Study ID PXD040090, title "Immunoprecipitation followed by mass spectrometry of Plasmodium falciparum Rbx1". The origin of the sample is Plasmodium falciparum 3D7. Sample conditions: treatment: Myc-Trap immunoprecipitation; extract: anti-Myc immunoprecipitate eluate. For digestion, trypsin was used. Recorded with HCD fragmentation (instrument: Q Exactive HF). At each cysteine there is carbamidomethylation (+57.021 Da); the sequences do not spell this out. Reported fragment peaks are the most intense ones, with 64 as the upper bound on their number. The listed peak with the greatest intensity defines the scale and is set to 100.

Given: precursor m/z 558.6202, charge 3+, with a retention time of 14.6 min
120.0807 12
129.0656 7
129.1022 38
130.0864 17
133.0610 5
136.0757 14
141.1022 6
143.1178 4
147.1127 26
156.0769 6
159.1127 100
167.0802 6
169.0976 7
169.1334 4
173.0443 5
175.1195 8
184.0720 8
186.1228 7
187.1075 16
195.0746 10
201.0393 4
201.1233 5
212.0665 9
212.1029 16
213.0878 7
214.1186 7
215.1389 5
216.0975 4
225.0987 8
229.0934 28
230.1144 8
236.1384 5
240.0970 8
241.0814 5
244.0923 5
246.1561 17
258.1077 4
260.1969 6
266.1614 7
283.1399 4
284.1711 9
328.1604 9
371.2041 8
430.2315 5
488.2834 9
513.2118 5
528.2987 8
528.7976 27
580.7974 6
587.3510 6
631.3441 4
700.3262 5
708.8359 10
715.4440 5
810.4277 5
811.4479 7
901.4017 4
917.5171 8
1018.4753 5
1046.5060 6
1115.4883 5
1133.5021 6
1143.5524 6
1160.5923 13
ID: SVNNVNESDKVNNIK
Confidence: secure
Error: +0.4 ppm; Intensity explained: 42%; Protein: Protein phosphatase PPM9, putative (PF3D7_0520100, C0H4F2); Taxon: Plasmodium falciparum; Measured neutral mass: 1672.839 Da; Order taken from the database: S1-V2, N3-V5, N6-D9
Identified fragments: 147.1127 [y1], 260.1969 [y2], 488.2834 [y4], 587.3510 [y5], 715.4440 [y6], 1160.5923 [y10], 580.7974 [y10++], 187.1075 [b2], 129.1022 [y1-H2O], 130.0864 [y1-NH3], 1143.5524 [y10-NH3], 169.0976 [b2-H2O], 283.1399 [b3-H2O], 159.1127 [a2], 328.1604 [internal-VNN], 430.2315 [internal-SDKV]